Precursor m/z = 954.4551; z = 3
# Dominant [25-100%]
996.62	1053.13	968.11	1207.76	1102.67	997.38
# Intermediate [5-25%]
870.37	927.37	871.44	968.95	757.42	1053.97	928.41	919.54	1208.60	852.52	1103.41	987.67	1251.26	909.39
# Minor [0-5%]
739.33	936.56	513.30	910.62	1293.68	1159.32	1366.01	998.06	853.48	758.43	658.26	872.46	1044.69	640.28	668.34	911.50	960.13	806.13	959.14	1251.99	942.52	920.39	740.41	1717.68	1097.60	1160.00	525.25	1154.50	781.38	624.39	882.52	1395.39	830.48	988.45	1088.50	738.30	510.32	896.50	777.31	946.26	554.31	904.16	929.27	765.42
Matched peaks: 668.34 y(5), 919.54 y(16)(2+), 968.11 y(17)(2+), 996.62 y(18)(2+), 1053.13 y(19)(2+), 1102.67 y(20)(2+), 1159.32 y(21)(2+), 1207.76 y(22)(2+), 1251.26 y(23)(2+), 658.26 b(7), 757.42 b(8), 870.37 b(9), 927.37 b(10), 1293.68 b(25)(2+), 640.28 b(7)-H2O, 739.33 b(8)-H2O, 852.52 b(9)-H2O, 1103.41 b(12)-H2O, 740.41 b(8)-H2O+i, 758.43 b(8)+i, 853.48 b(9)-H2O+i, 871.44 b(9)+i, 928.41 b(10)+i
Match: MGGDSPIVLGPPPESSNESTKLNYDEK
Est. probability: 0.99
Precursor mass error: -0.1 ppm
Intensity explained: 73%
Backbone bonds with an ion: 10 of 26
Precursor neutral mass: 2860.343 Da
Residues the ladder does not order: M1-D4, P12-L22, N23-D25, E26-K27

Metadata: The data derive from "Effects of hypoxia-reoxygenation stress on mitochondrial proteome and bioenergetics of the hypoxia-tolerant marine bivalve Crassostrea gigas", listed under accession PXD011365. The biological material was derived from Magallana gigas. Proteins were proteolysed with trypsin. Fragmentation | CID. Fragment tolerance: 0.5 m/z.